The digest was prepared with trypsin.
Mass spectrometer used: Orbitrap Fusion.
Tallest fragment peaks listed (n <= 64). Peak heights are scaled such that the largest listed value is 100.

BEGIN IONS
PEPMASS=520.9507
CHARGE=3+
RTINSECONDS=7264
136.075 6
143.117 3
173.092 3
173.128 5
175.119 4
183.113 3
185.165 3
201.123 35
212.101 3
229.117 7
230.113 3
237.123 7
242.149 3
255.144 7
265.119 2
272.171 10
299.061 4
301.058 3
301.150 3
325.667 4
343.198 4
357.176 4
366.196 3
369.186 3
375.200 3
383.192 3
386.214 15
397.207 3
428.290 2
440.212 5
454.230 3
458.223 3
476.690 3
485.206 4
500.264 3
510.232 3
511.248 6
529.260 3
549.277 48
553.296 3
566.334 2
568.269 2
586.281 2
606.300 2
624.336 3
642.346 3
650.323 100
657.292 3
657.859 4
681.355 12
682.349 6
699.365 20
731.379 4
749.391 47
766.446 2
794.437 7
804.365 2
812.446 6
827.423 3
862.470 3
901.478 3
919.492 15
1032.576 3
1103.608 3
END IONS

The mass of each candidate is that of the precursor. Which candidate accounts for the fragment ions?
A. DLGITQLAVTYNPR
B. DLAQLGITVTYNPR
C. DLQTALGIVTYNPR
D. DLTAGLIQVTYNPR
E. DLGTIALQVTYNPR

Choice C (DLQTALGIVTYNPR). How many b and y ions match? 11 for A, 10 for B, 19 for C, 12 for D and 11 for E.

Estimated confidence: firm, 99%
Interpreted peaks: 175.12 y1 +R; 272.17 y2 +P; 386.21 y3 +N; 549.28 y4 +Y; 650.32 y5 +T; 325.67 y5^2+; 749.39 y6 +V; 375.20 y6^2+; 862.47 y7 +I; 919.49 y8 +G; 1032.58 y9 +L; 1103.61 y10 +A; 229.12 b2 +DL; 357.18 b3 +Q; 458.22 b4 +T; 529.26 b5 +A; 642.35 b6 +L; 699.37 b7 +G; 812.45 b8 +I; 255.14 y2-17; 369.19 y3-17; 731.38 y6-18; 366.20 y6-18^2+; 901.48 y8-18; 657.86 y12-18^2+; 440.21 b4-18; 511.25 b5-18; 624.34 b6-18; 681.36 b7-18; 794.44 b8-18; 201.12 a2; 173.09 int TA; 212.10 int NP; 230.11 int QT; 237.12 int TY-28; 242.15 int LQ; 265.12 int TY; 301.15 int QTA; 343.20 int LQT; 136.08 imm Y